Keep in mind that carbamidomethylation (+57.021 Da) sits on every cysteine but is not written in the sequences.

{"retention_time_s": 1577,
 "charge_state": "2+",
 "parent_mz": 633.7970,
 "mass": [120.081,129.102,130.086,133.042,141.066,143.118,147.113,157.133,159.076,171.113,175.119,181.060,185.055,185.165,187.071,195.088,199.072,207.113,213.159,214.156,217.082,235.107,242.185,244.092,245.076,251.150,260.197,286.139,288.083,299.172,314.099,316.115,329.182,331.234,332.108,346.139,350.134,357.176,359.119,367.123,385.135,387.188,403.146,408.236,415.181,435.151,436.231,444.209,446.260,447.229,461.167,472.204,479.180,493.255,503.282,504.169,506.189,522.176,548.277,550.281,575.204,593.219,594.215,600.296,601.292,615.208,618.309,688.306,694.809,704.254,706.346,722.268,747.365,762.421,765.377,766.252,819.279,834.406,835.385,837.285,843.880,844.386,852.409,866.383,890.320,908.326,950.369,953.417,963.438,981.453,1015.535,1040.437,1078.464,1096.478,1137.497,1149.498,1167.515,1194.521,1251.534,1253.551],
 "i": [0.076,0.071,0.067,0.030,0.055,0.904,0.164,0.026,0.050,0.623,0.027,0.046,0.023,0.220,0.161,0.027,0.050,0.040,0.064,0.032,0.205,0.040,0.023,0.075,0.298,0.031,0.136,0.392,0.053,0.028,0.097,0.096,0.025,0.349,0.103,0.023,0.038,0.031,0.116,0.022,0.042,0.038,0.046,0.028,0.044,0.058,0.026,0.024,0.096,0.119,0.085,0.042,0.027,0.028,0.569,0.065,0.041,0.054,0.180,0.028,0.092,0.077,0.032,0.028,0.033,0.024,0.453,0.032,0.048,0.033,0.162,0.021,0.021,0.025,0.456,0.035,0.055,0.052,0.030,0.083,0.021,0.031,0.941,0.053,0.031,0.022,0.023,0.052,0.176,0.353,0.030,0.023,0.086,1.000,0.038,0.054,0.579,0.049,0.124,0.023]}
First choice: VADESFDGDALK
Probability: 99%
PTMs: none
Molecular formula: C54H83N13O22
Theoretical neutral mass: 1265.5776 Da
Error: +1.5 ppm
Explained intensity: 78%
Cleavages seen: 11 of 11
Observed mass: 1265.579 Da
Residues the ladder does not order: none
Annotation: 120.08 is Imm-F, 129.10 is y(1)-H2O, 130.09 is y(1)-NH3, 143.12 is a(2), 147.11 is y(1), 159.08 is int(AD-CO), 171.11 is b(2), 187.07 is int(AD), 199.07 is int(ES-H2O), 207.11 is int(SF-CO), 217.08 is int(ES), 235.11 is int(SF), 242.19 is y(2)-H2O, 244.09 is int(GDA), 245.08 is int(DE), 260.20 is y(2), 286.14 is b(3), 288.08 is int(DGD), 314.10 is int(DES-H2O), 316.12 is int(ADE), 331.23 is y(3), 332.11 is int(DES), 350.13 is int(SFD), 357.18 is int(GDAL), 359.12 is int(DGDA), 387.19 is a(4), 403.15 is int(ADES), 415.18 is b(4), 435.15 is int(FDGD), 446.26 is y(4), 479.18 is int(DESF), 503.28 is y(5), 600.30 is y(6)-H2O, 618.31 is y(6), 747.37 is y(7)-H2O, 765.38 is y(7), 834.41 is y(8)-H2O, 835.39 is y(8)-NH3, 852.41 is y(8), 963.44 is y(9)-H2O, 981.45 is y(9), 1078.46 is y(10)-H2O, 1096.48 is y(10), 1149.50 is y(11)-H2O, 1167.52 is y(11)

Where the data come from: Digestion was done with trypsin. Fragment spectra were generated by HCD and measured on Q Exactive HF.